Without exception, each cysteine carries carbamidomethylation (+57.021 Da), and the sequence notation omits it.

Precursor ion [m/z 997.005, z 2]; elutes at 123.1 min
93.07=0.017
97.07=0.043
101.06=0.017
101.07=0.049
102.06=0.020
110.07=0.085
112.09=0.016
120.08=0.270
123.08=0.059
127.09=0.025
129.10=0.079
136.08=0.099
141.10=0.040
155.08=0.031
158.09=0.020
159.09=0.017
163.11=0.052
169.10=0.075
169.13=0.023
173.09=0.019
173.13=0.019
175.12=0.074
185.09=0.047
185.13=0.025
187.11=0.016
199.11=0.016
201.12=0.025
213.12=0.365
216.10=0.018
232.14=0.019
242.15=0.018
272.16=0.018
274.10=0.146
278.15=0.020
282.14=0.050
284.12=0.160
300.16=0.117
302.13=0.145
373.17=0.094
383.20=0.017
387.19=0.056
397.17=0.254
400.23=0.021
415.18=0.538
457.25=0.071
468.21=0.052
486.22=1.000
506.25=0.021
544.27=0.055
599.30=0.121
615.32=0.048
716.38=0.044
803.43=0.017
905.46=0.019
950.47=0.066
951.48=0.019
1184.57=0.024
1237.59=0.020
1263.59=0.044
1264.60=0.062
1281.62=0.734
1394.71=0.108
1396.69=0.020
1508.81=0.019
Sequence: [+42.0106]-AVSDALLPSFSTFASGPAGR (0.99)
PTMs: acetylation on the N-terminus | Elemental formula: C89H137N23O29 | Theoretical neutral mass: 1991.9953 Da | Backbone bonds with an ion: 13 of 19 | Protein's organism: Homo sapiens | Order taken from the database: A1-V2, S9-F10, S11-F13, A14-S15, P17-A18
Ion assignments:
112.09	immonium R-NH3
120.08	immonium F
127.09	internal GP-CO
141.10	internal PA-CO
155.08	internal GP
158.09	y1-NH3
169.10	internal PA
175.12	y1
185.09	internal PS
185.13	a2
187.11	internal VS
213.12	b2
216.10	internal ASG
232.14	y2
272.16	a3
274.10	internal SDA
282.14	b3-H2O
284.12	internal VSD-H2O
300.16	b3
302.13	internal VSD
373.17	internal VSDA
383.20	y4-NH3
387.19	a4
397.17	b4-H2O
400.23	y4
415.18	b4
457.25	y5
468.21	b5-H2O
486.22	b5
599.30	b6
615.32	y7
950.47	y10
1184.57	y12
1264.60	y13-NH3
1281.62	y13
1394.71	y14

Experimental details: The sample was prepared from Homo sapiens. Fragmentation used: HCD.